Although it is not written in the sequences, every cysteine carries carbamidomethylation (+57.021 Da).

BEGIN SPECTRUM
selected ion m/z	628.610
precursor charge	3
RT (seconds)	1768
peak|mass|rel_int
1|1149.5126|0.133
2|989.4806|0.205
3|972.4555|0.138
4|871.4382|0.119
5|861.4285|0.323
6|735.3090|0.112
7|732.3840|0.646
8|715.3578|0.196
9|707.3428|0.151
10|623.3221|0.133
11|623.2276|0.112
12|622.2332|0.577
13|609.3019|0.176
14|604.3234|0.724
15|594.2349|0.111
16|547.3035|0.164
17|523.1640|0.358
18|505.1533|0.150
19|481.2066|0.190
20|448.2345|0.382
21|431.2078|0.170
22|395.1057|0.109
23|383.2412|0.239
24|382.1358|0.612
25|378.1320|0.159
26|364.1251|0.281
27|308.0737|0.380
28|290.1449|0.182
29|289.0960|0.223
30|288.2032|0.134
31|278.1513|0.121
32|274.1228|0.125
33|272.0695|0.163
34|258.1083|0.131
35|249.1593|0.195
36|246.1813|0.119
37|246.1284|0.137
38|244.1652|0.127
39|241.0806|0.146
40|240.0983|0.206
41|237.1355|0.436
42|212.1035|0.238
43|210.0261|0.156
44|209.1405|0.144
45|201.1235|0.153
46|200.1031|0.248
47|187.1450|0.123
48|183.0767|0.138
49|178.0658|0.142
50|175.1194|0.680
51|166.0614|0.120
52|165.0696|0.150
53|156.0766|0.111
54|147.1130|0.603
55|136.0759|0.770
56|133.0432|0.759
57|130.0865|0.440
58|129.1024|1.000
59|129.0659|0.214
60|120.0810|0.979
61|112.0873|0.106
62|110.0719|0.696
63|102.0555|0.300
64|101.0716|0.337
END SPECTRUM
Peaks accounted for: y(1) +R (175.1194), y(2) +I (288.2032), y(3) +C (448.2345), y(4) +V (547.3035), y(5) +G (604.3234), y(6) +Q (732.3840), y(7) +E (861.4285), y(8) +Q (989.4806), y(9) +C (1149.5126), b(2) +M(+15.99)C (308.0737), b(3) +S (395.1057), b(4) +Q (523.1640), b(5) +V (622.2332), b(6) +L (735.3090), y(6)-NH3 (715.3578), y(8)-NH3 (972.4555), b(4)-H2O (505.1533), a(5) (594.2349), immonium Q (101.0716), immonium E (102.0555), immonium R-NH3 (112.0873), immonium C(cam) (133.0432)
Best match: M(+15.99)CSQVLCQEQGVCIR, 0.99
Mods: oxidation on M1
Elemental formula: C73H126N24O26S4
Theoretical neutral mass: 1882.8158 Da
Backbone bonds with an ion: 13 of 14
Protein match: Hyaluronidase PH-20 (SPAM1, P38567)
Position in protein: 375-389
Taxon: Homo sapiens
Observed mass: 1882.808 Da

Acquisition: Origin (species): Homo sapiens. Conditions of this sample: material: ejaculated spermatozoa. Digestion of the proteins employed trypsin. For these spectra the fragmentation method was HCD.